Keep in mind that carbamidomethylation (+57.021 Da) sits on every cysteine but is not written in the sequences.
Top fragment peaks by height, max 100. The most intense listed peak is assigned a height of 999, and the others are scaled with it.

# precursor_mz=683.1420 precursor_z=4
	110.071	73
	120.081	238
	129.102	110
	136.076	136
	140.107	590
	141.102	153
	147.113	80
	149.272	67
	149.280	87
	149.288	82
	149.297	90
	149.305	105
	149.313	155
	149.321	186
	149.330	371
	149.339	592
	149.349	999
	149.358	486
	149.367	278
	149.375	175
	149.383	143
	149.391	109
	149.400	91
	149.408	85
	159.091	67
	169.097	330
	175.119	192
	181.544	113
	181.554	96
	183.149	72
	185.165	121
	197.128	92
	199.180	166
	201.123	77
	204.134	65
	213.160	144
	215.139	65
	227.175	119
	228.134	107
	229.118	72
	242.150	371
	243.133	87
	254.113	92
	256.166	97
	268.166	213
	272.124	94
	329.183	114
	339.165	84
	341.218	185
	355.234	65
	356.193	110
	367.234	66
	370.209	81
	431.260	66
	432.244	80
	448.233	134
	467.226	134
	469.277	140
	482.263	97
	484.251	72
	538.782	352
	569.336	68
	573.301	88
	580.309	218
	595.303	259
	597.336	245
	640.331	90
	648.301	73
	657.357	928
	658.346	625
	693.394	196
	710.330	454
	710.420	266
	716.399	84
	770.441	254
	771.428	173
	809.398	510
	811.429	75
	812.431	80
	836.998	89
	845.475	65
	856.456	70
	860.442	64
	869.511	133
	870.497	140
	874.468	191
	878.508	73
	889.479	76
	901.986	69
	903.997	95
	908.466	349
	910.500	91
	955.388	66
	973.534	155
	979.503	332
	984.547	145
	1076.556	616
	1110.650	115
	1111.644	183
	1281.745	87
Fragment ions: y1-H2O 129.102; y1 147.113; y2 204.134; b3 242.150; y6++ 329.183; b4 370.209; y4 431.260; b5-NH3 467.226; b5 484.251; b6-NH3 580.309; b6 597.336; y6-NH3 640.331; y6 657.357; b7-NH3 693.394; b7 710.420; b15-H2O++ 716.399; y7 770.441; y8 869.511; b9 878.508; y10 1110.650
Possible peptides:
- GALQNIIPASTGAAK(prop)AVGK(prop)VIPELNGK [0.85]
Modified residues: propionylation on K15 and propionylation on K19; Molecular formula: C122H209N33O37; Calculated mass: 2728.5487 Da; Error: -3.6 ppm; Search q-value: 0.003; Precursor neutral mass: 2728.539 Da

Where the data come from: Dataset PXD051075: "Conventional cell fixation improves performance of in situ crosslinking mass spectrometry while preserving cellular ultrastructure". Species in the dataset: Escherichia coli and Homo sapiens. Conditions of this sample: strain: A549; material: cells; treatment: no fixation; dose: 1 mM labeling reagent; time: 30 min labeling; medium: Ham's F-12K with 10% FBS. Proteolysis was carried out with trypsin. Peptides were fragmented with HCD and the spectra were recorded on Orbitrap Eclipse.